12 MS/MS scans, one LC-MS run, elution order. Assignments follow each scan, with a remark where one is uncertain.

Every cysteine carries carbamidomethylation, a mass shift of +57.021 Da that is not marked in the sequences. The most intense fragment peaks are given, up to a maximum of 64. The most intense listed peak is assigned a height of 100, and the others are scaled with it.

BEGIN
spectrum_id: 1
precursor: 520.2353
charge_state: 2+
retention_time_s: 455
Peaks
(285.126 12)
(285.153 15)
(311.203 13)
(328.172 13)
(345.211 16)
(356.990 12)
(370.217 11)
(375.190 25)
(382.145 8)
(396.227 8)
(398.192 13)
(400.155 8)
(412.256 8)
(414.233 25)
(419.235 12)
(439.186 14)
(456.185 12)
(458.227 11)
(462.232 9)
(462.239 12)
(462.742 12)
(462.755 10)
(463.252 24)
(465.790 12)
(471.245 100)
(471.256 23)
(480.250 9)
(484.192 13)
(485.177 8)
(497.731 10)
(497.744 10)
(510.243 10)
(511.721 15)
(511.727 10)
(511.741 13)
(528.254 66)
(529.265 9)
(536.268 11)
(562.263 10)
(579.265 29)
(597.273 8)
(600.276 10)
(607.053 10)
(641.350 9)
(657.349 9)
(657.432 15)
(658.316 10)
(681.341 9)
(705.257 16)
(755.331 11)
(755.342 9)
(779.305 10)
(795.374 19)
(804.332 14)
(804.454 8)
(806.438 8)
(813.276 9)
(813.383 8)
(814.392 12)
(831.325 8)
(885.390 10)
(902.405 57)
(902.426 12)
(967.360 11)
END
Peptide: HFDKS[Phospho]PTK 99%
Bonds covered: 5 of 7; Taxon: Homo sapiens
Peak labels: 471.25 is precursor-98(2+); 528.25 is b4; 902.41 is y7; 414.23 is y4-98; 795.37 is b7-98; 345.21 is y3; 511.72 is precursor-17(2+); 398.19 is b7-98(2+); 755.33 is y6; 510.24 is b4-18; 657.35 is y6-98; 400.16 is b3; 597.27 is b5-98; 382.15 is b3-18

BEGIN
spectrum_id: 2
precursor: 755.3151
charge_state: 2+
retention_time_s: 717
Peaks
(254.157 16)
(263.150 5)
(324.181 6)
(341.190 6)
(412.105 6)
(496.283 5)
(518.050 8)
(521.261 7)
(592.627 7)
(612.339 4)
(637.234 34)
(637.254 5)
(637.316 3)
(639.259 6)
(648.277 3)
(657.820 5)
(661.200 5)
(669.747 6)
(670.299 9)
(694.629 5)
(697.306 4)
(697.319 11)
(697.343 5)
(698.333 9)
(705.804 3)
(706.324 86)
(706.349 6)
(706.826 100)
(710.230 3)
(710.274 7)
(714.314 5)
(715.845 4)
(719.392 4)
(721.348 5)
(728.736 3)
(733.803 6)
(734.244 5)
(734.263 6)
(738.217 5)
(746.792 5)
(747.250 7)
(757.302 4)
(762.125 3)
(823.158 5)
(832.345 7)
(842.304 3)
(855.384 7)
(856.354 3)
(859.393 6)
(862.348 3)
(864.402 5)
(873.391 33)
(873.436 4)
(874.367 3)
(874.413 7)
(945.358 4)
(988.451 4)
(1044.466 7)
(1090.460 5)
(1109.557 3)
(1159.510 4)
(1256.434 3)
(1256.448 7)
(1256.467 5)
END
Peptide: RPST[Phospho]DPQPCSER 75%; RPS[Phospho]TDPQPCSER 15%
The peaks do not settle the modification site.
Taxon: Homo sapiens
Peak labels (first sequence): 706.83 is precursor-98(2+) iso1; 706.32 is precursor-98(2+); 637.23 is b5; 873.39 is y7; 254.16 is b2; 855.38 is y7-18; 341.19 is b3; 746.79 is precursor-17(2+); 1256.47 is y10; 648.28 is y5; 856.35 is y7-17; 862.35 is b7

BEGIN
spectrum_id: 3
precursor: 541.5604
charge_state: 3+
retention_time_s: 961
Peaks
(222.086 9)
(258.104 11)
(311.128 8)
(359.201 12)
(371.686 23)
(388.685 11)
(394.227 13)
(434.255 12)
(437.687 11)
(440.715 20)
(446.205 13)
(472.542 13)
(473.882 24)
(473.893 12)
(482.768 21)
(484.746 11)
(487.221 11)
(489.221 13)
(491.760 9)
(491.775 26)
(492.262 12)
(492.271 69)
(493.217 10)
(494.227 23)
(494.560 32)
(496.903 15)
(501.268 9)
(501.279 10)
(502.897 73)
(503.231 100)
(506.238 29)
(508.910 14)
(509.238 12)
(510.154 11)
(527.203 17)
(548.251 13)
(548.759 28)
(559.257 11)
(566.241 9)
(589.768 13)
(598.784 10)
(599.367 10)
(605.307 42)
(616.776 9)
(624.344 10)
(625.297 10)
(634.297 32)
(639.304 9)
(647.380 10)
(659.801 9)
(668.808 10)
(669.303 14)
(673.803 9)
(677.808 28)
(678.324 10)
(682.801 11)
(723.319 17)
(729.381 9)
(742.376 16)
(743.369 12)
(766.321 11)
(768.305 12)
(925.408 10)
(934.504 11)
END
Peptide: S[Phospho]TSATDTHHVEMAR 45%; ST[Phospho]SATDTHHVEMAR 25%; STS[Phospho]ATDTHHVEMAR 25%
The peaks do not settle the modification site.
Taxon: Homo sapiens
Peak labels (first sequence): 605.31 is y5; 634.30 is y11(2+); 506.24 is y4; 677.81 is y12(2+); 371.69 is y6(2+); 742.38 is y6; 669.30 is y12-17(2+); 548.25 is y9(2+); 489.22 is y4-17; 589.77 is y10-18(2+); 258.10 is b3-98; 510.15 is b5-18; 668.81 is y12-18(2+); 598.78 is y10(2+); 625.30 is y11-18(2+)

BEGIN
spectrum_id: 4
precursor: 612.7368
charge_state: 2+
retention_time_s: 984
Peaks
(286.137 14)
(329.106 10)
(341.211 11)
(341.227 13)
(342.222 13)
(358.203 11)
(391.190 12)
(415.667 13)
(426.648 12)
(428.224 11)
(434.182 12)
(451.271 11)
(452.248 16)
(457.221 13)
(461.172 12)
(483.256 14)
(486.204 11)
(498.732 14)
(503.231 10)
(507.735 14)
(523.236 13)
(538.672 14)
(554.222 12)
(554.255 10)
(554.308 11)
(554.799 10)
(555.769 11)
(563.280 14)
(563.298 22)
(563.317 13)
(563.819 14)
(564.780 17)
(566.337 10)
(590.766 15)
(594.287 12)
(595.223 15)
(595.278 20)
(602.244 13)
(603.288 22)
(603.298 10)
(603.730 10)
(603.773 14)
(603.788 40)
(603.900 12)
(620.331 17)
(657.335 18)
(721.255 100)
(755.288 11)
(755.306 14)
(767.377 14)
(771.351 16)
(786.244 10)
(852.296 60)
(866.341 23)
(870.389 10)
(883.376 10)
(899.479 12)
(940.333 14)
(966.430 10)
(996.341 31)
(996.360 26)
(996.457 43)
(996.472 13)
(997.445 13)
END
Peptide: LDGSMSY[Phospho]SER 90%; LDGSMS[Phospho]YSER 5%
The peaks do not settle the modification site.
Bonds covered: 5 of 9; Taxon: Homo sapiens
Peak labels (first sequence): 721.26 is y5; 852.30 is y6; 996.34 is y8; 286.14 is b3; 426.65 is y6(2+); 391.19 is y3; 486.20 is b5-18; 603.73 is precursor-18(2+)

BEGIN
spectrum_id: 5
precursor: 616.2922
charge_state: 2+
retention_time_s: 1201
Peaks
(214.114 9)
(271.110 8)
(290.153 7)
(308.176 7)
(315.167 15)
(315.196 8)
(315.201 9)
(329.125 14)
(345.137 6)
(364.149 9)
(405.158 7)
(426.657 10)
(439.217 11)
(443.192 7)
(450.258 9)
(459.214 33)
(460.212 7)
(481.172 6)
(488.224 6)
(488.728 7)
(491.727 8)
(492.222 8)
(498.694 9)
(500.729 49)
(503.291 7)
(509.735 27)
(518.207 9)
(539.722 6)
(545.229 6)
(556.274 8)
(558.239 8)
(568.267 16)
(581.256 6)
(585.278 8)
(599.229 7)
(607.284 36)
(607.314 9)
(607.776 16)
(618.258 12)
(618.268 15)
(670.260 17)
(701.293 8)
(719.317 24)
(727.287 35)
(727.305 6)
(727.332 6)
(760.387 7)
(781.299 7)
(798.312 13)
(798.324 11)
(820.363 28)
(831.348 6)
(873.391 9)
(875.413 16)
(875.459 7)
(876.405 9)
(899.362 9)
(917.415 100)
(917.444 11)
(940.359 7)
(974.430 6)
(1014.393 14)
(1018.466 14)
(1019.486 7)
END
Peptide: VNTPTTTVY[Phospho]R 99%
Bonds covered: 5 of 9; Taxon: Homo sapiens
Peak labels: 917.42 is y7; 500.73 is y8-18(2+); 607.28 is precursor-18(2+); 459.21 is y7(2+); 820.36 is y6; 509.74 is y8(2+); 719.32 is y5; 607.78 is precursor-17(2+); 618.27 is y4; 315.17 is b3; 1018.47 is y8; 558.24 is y9-17(2+)

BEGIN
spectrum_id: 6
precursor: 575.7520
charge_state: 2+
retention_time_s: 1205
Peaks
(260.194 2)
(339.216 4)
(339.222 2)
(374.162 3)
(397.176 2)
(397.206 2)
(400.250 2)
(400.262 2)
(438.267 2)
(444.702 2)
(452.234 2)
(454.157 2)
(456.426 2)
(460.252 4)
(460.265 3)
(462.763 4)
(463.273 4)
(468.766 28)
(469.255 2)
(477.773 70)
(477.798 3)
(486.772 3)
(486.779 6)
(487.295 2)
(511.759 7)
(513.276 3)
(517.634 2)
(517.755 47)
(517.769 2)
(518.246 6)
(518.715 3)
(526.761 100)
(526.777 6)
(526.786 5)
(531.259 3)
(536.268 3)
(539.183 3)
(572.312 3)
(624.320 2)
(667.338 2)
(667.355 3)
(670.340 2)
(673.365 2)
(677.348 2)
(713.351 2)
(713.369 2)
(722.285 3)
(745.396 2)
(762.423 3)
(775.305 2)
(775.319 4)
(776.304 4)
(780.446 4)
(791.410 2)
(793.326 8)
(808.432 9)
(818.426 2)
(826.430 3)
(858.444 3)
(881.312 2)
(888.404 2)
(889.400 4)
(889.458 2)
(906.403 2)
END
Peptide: RLS[Phospho]ESS[Phospho]ALK 55%; RLS[Phospho]ES[Phospho]SALK 25%; RLSES[Phospho]S[Phospho]ALK 15%
The peaks do not settle the modification site.
Taxon: Homo sapiens
Peak labels (first sequence): 526.76 is precursor-98(2+); 793.33 is b7-98; 339.22 is b3-98; 722.29 is b6-98; 260.19 is y2; 400.25 is y4-98; 487.30 is y5-98; 906.40 is b8-98; 881.31 is y7

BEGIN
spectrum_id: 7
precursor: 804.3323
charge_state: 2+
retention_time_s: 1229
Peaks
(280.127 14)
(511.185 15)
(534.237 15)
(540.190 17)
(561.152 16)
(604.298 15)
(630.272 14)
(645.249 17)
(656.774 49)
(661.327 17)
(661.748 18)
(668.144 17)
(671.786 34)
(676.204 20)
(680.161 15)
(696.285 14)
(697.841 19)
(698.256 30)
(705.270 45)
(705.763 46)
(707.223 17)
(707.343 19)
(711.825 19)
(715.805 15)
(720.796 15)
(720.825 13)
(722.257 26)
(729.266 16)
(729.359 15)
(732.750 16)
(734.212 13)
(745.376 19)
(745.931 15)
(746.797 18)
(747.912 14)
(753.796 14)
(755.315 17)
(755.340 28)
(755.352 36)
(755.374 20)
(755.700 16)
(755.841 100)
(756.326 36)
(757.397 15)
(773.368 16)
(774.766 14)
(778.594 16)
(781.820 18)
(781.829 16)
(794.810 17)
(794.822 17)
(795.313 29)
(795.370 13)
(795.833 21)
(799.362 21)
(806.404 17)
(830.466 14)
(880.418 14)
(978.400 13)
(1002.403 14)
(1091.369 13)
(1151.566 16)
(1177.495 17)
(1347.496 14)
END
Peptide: VVSNDDGSIS[Phospho]YESR 35%; VVSNDDGSISYES[Phospho]R 15%; VVSNDDGS[Phospho]ISYESR 5%
The peaks do not settle the modification site.
Peak labels (first sequence): 705.27 is y12(2+); 756.33 is b8-18; 795.31 is precursor-18(2+); 755.34 is precursor-98(2+); 795.83 is precursor-17(2+); 661.75 is y11(2+); 630.27 is b6; 880.42 is y8-98; 978.40 is y8

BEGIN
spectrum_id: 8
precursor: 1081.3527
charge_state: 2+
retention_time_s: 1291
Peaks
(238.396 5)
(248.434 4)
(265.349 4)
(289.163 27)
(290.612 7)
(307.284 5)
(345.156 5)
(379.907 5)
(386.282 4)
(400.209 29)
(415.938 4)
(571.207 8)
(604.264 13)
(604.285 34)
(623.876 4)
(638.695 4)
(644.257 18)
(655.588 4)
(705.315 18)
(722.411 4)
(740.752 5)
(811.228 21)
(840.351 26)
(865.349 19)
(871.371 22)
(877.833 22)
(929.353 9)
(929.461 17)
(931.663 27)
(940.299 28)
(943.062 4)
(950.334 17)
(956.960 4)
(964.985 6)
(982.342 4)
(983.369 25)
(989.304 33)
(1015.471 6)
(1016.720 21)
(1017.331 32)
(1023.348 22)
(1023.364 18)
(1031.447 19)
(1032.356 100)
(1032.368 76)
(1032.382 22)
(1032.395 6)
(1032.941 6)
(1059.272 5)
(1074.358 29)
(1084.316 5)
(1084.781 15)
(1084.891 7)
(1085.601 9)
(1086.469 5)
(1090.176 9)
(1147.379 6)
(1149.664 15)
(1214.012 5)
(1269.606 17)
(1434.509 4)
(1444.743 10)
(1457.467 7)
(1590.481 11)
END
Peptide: IACDEEFS[Phospho]DS[Phospho]EDEGEGGR 90%
Bonds covered: 7 of 17; Taxon: Homo sapiens
Peak labels: 1032.36 is b8; 1032.37 is precursor-98(2+); 989.30 is y16(2+); 940.30 is y16-98(2+); 289.16 is y3; 1032.38 is y10-98; 865.35 is b7; 604.26 is y6; 571.21 is b5-18; 1147.38 is b9; 345.16 is b3

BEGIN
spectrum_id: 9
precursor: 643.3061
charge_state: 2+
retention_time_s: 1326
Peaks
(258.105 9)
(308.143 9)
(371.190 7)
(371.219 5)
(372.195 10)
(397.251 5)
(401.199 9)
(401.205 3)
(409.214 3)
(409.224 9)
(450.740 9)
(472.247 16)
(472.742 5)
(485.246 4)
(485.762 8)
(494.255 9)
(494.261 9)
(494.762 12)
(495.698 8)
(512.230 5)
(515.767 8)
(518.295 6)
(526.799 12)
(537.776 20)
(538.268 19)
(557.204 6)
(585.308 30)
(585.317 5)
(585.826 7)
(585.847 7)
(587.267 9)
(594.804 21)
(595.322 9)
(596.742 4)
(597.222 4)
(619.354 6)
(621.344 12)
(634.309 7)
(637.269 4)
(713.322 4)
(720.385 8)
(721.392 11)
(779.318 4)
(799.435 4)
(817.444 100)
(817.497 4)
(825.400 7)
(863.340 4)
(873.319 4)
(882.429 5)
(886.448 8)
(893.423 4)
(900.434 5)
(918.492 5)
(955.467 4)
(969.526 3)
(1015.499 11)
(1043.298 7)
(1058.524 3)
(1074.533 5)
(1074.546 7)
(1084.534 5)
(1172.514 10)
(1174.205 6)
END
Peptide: ISS[Phospho]TPTTETIR 55%; ISST[Phospho]PTTETIR 30%; IS[Phospho]STPTTETIR 10%
The peaks do not settle the modification site.
Taxon: Homo sapiens
Peak labels (first sequence): 817.44 is y7; 537.78 is y10-98(2+); 1172.51 is y10; 494.26 is y9-98(2+); 409.22 is y7(2+); 450.74 is y8-18(2+); 720.39 is y6; 371.19 is b4-98; 1074.55 is y10-98; 634.31 is precursor-18(2+); 518.30 is y4; 918.49 is y8; 900.43 is b9-98; 799.44 is y7-18; 401.21 is TPTT internal

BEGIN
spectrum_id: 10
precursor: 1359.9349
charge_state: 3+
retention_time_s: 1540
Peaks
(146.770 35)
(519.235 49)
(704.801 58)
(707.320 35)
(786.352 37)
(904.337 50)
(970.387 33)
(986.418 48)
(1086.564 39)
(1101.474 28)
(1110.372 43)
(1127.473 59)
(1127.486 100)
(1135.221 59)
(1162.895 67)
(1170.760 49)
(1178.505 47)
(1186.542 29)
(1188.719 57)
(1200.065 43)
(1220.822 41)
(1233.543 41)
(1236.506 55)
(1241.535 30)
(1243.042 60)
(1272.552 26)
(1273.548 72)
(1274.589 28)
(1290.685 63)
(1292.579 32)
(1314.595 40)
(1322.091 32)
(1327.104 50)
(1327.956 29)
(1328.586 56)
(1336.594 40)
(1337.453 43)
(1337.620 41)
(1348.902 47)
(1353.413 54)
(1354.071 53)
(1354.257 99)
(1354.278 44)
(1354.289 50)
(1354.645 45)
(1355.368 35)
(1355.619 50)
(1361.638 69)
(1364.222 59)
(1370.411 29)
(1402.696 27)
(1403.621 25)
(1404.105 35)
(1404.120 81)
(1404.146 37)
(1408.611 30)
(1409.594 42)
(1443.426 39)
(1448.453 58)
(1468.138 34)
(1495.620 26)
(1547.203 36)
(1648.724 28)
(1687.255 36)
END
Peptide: NVQQDNSEAGTQPQVQTDAQQTSQS[Phospho]PPSPELTSEENK 35%; NVQQDNSEAGTQPQVQTDAQQTSQSPPS[Phospho]PELTSEENK 15%
The peaks do not settle the modification site.
Peak labels (first sequence): 1354.26 is precursor-17(3+); 1404.12 is y25(2+) iso1; 1127.47 is b11-17; 519.24 is y4; 986.42 is b9; 1354.65 is y25-98(2+); 786.35 is b7; 707.32 is y6; 1241.54 is y22(2+); 1272.55 is b12; 1403.62 is y25(2+)

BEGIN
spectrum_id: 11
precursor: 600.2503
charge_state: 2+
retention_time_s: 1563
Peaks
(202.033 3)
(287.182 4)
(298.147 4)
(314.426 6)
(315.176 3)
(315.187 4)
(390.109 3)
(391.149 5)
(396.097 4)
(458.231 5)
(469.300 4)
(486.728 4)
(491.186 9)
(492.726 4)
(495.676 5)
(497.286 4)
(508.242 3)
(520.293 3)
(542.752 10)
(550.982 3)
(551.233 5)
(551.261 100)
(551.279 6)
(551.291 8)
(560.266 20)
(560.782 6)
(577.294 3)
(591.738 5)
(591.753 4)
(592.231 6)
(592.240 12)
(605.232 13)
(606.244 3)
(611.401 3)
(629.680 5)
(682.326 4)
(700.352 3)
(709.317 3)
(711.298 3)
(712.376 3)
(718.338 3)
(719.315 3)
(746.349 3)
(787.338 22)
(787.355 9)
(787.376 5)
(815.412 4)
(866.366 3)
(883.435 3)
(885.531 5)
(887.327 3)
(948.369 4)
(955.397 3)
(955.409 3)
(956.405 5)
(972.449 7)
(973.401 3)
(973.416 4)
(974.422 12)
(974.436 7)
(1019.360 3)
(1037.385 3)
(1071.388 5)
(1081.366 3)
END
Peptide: KWS[Phospho]LNTY[Phospho]K 99%
Bonds covered: 4 of 7; Taxon: Homo sapiens
Peak labels: 551.26 is precursor-98(2+); 787.34 is y6-98; 605.23 is y4; 491.19 is y3; 1071.39 is y7; 591.74 is precursor-17(2+); 315.19 is b2; 287.18 is a2; 497.29 is b4-98; 973.42 is y7-98; 955.41 is b7-98; 712.38 is b6-98; 709.32 is b5

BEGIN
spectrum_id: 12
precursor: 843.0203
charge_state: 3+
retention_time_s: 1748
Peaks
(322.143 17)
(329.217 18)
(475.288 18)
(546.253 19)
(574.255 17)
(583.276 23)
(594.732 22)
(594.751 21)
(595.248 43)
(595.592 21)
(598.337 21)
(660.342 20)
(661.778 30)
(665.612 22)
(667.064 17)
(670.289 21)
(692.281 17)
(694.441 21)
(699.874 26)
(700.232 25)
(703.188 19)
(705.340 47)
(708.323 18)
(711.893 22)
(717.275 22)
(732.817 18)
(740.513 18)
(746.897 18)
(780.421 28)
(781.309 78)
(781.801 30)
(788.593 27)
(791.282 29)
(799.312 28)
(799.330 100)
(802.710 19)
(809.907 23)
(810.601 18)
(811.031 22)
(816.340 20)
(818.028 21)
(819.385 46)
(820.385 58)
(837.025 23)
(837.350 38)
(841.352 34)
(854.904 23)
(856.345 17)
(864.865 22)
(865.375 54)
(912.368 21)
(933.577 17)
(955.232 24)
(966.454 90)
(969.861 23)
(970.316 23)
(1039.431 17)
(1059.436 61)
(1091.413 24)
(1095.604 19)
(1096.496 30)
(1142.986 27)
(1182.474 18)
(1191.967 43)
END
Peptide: KLSS[Phospho]SSEPYEEDEFNDDQSIK 40%; KLSSS[Phospho]SEPYEEDEFNDDQSIK 25%; KLS[Phospho]SSSEPYEEDEFNDDQSIK 15%; KLSSSS[Phospho]EPYEEDEFNDDQSIK 15%
The peaks do not settle the modification site.
Taxon: Homo sapiens
Peak labels (first sequence): 799.33 is b7; 966.45 is y8; 781.31 is b13(2+); 1059.44 is b9; 705.34 is y6; 819.39 is y7; 837.35 is precursor-17(3+); 661.78 is y11-17(2+); 1091.41 is y18-17(2+); 837.03 is precursor-18(3+); 864.87 is y14(2+); 594.75 is b10(2+); 670.29 is b6; 816.34 is y13(2+); 329.22 is b3; 475.29 is y4; 1182.47 is b20-17(2+); 856.35 is y14-17(2+)

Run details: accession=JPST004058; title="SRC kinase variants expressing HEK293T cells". Taxonomy: Homo sapiens. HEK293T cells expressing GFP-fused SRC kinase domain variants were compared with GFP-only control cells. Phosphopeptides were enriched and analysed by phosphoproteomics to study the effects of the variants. Experimental condition: strain: HEK293T; material: cell lysate; extract: TiO2 phosphopeptide enrichment. Enzyme: trypsin.